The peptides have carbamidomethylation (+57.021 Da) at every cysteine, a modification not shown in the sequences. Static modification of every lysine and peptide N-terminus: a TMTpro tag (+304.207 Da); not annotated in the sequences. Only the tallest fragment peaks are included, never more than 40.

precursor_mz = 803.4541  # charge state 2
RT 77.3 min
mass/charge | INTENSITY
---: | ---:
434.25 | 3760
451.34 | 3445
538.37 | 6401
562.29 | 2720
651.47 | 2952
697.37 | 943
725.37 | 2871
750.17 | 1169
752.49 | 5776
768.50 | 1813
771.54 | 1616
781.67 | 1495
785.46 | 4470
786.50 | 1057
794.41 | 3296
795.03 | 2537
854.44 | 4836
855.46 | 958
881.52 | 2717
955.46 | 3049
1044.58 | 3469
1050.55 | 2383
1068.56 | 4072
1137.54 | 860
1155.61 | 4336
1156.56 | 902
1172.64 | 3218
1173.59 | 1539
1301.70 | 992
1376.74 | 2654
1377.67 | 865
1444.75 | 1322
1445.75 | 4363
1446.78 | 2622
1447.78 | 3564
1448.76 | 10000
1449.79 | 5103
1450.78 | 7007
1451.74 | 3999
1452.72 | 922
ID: EQYETLSK
Match confidence: 0.99
Calculated monoisotopic mass: 1604.8907 Da
Error: +1.8 ppm
Explained intensity: 53%
Backbone bonds with an ion: 7 of 7
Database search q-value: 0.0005
Species: Homo sapiens
Precursor neutral mass: 1604.894 Da
Fragment annotation:
451.34: y1 +K
538.37: y2 +S
651.47: y3 +L
752.49: y4 +T
881.52: y5 +E
1044.58: y6 +Y
1172.64: y7 +Q
434.25: b1 +E
562.29: b2 +Q
725.37: b3 +Y
854.44: b4 +E
955.46: b5 +T
1068.56: b6 +L
1155.61: b7 +S
1050.55: b6-H2O
1137.54: b7-H2O
697.37: a3
794.41: precursor-H2O++
855.46: b4 isotope
1156.56: b7 isotope
1173.59: y7 isotope

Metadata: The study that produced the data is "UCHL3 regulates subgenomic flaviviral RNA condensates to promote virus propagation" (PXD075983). The material is from Homo sapiens. Sample conditions: strain: HEK293; material: streptavidin pulldown of cell lysate; extract: biotinylated proteins (BASU proximity labelling, streptavidin enrichment); mixed conditions: ZIKV sfRNA-BoxB or control RNA motif, Zika virus or mock infection. Digestion was done with trypsin. The peptide ions were fragmented by CID; the mass spectrometer was Q Exactive HF. Fragment m/z values are accurate only to about 0.5.